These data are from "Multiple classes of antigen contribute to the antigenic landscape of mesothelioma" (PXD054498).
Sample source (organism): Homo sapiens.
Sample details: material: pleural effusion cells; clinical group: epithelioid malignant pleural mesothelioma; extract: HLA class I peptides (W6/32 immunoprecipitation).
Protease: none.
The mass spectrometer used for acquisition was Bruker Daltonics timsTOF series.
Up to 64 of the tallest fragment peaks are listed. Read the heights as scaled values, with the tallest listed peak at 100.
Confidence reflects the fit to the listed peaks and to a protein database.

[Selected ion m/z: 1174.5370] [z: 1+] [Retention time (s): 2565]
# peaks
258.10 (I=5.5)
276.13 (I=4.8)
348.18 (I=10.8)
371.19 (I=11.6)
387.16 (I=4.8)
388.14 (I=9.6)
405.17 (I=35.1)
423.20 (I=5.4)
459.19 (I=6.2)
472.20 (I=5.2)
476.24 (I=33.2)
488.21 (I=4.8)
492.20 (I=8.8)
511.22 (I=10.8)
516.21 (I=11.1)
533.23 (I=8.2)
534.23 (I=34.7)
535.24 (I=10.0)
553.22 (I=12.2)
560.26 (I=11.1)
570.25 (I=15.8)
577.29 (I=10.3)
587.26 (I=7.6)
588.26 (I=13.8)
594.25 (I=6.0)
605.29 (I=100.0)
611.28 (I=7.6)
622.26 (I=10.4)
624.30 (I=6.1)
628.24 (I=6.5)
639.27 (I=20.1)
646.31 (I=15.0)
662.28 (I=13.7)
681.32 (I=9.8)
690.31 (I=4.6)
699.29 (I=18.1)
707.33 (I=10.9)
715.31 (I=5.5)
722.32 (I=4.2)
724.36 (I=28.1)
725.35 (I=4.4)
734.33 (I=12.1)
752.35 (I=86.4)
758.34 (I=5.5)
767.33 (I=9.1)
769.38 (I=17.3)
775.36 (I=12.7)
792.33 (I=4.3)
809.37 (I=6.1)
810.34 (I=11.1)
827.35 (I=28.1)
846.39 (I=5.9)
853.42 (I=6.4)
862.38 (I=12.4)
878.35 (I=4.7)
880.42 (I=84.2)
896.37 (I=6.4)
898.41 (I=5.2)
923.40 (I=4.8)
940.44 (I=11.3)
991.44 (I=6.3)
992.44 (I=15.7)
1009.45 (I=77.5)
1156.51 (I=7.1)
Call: AYIQEFQEF
Confidence: near certain
Other possibilities: none found
Elemental formula: C56H75N11O17 | Theoretical neutral mass: 1173.5342 Da | Share of listed intensity explained: 68% | Cleavages seen: 7 of 8 | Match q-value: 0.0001 | Protein's organism: Homo sapiens | Neutral mass: 1173.530 Da
Fragment annotation: 423.20 y3, 570.25 y4, 699.29 y5, 827.35 y6, 940.44 y7, 348.18 b3, 476.24 b4, 605.29 b5, 752.35 b6, 880.42 b7, 1009.45 b8, 405.17 y3-H2O, 553.22 y4-NH3, 810.34 y6-NH3, 923.40 y7-NH3, 587.26 b5-H2O, 588.26 b5-NH3, 734.33 b6-H2O, 862.38 b7-H2O, 991.44 b8-H2O, 992.44 b8-NH3, 577.29 a5, 724.36 a6, 1156.51 precursor-H2O, 258.10 internal QE, 276.13 internal FQ, 371.19 internal IQE, 533.23 internal QEFQ, 725.35 a6 13C